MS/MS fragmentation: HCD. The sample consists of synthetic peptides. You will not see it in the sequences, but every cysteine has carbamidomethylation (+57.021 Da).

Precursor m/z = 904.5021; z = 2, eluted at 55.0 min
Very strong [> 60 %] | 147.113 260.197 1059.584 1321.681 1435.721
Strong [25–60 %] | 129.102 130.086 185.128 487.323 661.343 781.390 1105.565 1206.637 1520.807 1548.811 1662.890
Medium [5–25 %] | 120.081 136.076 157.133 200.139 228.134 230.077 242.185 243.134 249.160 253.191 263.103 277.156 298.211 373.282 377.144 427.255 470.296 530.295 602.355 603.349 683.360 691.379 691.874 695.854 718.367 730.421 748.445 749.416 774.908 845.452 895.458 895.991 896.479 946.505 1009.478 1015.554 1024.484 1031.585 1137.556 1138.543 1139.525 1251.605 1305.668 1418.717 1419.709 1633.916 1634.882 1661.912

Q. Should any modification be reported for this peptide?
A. No modification to report.

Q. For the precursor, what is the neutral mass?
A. In daltons, 1806.990, from (m/z − 1.00728) × 2.

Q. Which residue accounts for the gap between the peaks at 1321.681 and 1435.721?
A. Measured gap 114.040 versus residue mass 114.043: a match to asparagine (N).

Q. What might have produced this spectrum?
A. ALLEFRDTIFDNILK
Confidence: firm, 99%

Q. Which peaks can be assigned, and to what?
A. Imm-F 120.081; y1-H2O+ 129.102; y1-NH3+ 130.086; y1+ 147.113; a2+ 157.133; b2+ 185.128; int(NI-CO) 200.139; int(NI) 228.134; int(DN) 230.077; y2-H2O+ 242.185; int(LE) 243.134; y2+ 260.197; int(FD) 263.103; b3+ 298.211; y3+ 373.282; int(FDN) 377.144; b4+ 427.255; y4-NH3+ 470.296; y4+ 487.323; b9++ 530.295; y5+ 602.355; b11++ 661.343; y11++ 691.379; y11++ isotope 691.874; b12++ 718.367; b6+ 730.421; y6+ 749.416; b13++ 774.908; b7+ 845.452; p-NH3++ 895.991; b8+ 946.505; a9+ 1031.585; b9+ 1059.584; b11+ 1321.681; b12+ 1435.721; a13+ 1520.807; b13+ 1548.811